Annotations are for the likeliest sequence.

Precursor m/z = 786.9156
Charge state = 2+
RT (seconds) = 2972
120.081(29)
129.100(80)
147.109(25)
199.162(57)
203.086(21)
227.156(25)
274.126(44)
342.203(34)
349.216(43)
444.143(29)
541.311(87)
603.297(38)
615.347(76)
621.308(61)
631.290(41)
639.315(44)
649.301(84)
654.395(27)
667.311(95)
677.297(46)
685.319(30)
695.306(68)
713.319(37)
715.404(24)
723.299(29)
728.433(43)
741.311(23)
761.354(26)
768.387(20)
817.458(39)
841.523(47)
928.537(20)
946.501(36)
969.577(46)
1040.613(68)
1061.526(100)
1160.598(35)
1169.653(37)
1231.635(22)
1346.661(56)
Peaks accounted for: 541.311 y5 | 654.395 y6 | 817.458 y7 | 946.501 y8 | 1061.526 y9 | 1160.598 y10 | 1231.635 y11 | 1346.661 y12 | 342.203 b3
Best candidate: LLDAVDEYIPTPAR (near certain)
Monoisotopic mass: 1571.8195 Da
Mass error: -1.8 ppm
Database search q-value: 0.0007
Residues the ladder does not order: P10-R14

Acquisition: The digestion used trypsin.